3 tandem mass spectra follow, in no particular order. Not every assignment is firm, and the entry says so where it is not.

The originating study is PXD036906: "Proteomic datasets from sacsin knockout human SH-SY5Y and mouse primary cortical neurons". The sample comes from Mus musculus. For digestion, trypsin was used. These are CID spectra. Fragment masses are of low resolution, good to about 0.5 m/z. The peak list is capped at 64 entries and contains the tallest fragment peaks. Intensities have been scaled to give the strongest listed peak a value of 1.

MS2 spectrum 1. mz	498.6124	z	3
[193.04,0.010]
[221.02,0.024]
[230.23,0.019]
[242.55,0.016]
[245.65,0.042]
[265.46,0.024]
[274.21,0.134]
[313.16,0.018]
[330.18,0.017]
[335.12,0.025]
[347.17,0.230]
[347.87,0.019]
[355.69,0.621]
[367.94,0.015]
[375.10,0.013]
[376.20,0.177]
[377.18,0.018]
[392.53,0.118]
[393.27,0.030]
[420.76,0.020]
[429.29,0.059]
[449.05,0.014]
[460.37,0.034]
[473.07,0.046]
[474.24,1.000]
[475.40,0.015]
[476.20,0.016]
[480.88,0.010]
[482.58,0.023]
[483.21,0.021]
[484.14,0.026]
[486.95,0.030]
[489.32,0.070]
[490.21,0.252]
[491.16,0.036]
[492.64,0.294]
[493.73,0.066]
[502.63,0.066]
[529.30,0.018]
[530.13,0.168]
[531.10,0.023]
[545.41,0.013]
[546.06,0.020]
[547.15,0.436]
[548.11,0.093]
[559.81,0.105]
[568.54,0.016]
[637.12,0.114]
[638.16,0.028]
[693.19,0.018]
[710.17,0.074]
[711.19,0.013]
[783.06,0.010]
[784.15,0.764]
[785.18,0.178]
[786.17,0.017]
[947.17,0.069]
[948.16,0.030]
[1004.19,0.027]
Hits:
  (+229.16)-MYLFYGNK(+229.16), low
  (+229.16)-M(+15.99)FIFYGNK(+229.16), very low
The fragments do not clearly separate these candidates.
What each peak is, taking the likeliest candidate:
ion	m/z
y1	376.20
y2	490.21
y2^2	245.65
y3	547.15
y3^2	274.21
y4	710.17
y4^2	355.69
y5^2	429.29
b3	637.12
b4	784.15
b4^2	392.53
b5	947.17
b5^2	474.24
b6	1004.19
b6^2	502.63
b7^2	559.81
y2-NH3	473.07
y3-NH3	530.13
y4-NH3^2	347.17
p-H2O^3	492.64
y1+i	377.18
y2+i	491.16
y3-NH3+i	531.10
y3+i	548.11
b3+i	638.16
y4+i	711.19
b4+i	785.18
b5+i	948.16

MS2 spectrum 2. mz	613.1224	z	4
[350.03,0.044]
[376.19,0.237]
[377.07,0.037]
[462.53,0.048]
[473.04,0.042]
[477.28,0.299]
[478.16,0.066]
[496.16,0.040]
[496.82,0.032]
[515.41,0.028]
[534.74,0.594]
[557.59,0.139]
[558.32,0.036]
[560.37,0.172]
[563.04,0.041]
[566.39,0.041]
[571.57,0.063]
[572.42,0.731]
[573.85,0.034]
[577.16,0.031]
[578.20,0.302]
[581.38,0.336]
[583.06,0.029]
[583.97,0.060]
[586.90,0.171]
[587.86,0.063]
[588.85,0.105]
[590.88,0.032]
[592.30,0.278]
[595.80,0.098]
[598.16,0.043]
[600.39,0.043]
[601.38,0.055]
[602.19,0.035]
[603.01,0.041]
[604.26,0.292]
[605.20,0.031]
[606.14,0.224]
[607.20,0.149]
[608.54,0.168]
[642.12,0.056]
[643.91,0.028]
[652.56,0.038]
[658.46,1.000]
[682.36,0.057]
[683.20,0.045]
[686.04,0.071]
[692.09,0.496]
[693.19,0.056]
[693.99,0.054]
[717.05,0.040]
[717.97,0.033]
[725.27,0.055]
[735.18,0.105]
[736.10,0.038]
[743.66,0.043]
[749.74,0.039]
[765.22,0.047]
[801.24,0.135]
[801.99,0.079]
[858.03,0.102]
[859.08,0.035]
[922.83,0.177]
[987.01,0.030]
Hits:
  (+229.16)-K(+229.16)K(+229.16)GPSTVTDLEETK(+229.16), high
What each peak is:
ion	m/z
y1	376.19
y2	477.28
y3	606.14
y4	735.18
b9^2	801.24
b9^3	534.74
b10^2	858.03
b10^3	572.42
b12^3	658.46
b13^3	692.09
b11^2 or y13-H2O^2	922.83
p-H2O^4	608.54
y1+i	377.07
y2+i	478.16
y4+i	736.10

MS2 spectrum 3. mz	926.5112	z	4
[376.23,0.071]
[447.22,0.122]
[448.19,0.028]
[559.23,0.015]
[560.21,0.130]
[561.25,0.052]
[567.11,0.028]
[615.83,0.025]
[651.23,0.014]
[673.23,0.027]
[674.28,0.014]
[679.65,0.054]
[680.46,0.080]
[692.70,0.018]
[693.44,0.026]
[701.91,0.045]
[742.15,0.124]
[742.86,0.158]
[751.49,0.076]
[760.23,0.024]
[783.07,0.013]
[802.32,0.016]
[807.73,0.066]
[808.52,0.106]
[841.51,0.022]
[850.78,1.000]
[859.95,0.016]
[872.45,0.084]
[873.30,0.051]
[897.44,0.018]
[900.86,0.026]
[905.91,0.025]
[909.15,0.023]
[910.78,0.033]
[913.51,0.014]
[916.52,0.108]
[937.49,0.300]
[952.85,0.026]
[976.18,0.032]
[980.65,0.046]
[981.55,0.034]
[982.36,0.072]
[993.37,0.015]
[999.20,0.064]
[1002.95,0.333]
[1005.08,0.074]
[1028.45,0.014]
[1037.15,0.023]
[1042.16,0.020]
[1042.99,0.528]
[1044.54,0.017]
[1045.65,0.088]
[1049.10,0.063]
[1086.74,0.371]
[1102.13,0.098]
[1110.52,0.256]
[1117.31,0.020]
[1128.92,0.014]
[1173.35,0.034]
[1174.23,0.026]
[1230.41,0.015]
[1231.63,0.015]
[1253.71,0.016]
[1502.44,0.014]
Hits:
  (+229.16)-LSTVASTDILATVLEEMPPFPERESSILAK(+229.16), high
What each peak is:
ion	m/z
y1	376.23
y2	447.22
y3	560.21
y13^2	850.78
y15^2	980.65
b15^2	872.45
b16^2	937.49
b17^2	1002.95
b20^2	1173.35
y2+i	448.19
y3+i	561.25